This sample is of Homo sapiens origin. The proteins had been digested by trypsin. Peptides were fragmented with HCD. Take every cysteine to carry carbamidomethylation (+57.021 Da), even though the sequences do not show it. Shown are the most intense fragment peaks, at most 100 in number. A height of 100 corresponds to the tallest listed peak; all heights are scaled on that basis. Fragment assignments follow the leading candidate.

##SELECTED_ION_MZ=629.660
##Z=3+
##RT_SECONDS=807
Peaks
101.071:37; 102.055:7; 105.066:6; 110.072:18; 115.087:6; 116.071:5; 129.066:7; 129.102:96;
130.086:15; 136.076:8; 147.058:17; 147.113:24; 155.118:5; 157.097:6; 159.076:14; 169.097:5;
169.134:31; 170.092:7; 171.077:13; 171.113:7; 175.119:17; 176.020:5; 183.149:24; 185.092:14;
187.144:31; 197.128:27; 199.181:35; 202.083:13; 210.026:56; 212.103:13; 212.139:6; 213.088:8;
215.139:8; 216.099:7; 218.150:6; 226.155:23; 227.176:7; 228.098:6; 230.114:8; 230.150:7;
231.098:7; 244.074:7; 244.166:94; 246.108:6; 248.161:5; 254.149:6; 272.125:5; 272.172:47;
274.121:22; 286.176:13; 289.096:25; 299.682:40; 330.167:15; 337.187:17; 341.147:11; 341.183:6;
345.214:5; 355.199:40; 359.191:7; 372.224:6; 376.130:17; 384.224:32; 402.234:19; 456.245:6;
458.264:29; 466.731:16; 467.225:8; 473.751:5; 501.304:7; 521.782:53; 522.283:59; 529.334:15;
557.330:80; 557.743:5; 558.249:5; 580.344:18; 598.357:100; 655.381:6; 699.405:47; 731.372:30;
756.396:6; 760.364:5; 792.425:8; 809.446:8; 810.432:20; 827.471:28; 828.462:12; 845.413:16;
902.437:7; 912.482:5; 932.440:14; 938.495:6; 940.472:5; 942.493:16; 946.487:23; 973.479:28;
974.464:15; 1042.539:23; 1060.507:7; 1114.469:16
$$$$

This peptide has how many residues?
17 residues.

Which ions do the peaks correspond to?
y1 +K: 147.113
y2 +P: 244.166
y3 +T: 345.214
y4 +G: 402.234
y5 +V: 501.304
y6 +P: 598.357
y6(2+): 299.682
y7 +T: 699.405
y8 +Q: 827.471
y10 +SQ: 1042.539
y10(2+): 521.782
b6: 731.372
b7 +N: 845.413
b8 +S: 932.440
b8(2+): 466.731
b9 +Q: 1060.507
y1-18: 129.102
y1-17: 130.086
y2-18: 226.155
y4-18: 384.224
y6-18: 580.344
y8-18: 809.446
y8-17: 810.432
y9-17: 938.495
int(PVG): 254.149
int(TEV): 330.167
int(TPVG): 355.199
imm. Q: 101.071
imm. E: 102.055
y10(2+)+i: 522.283

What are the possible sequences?
[+43.0058]-KTEVVMNSQQTPVGTPK
Estimated probability: 99%
Lower-ranked matches: none found

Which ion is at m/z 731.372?
Peak m/z 731.372 -> b6: the first 6 residues (KTEVVM), charge 1+.

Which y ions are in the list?
y1, y2, y3, y4, y5, y6, y7, y8 and y10.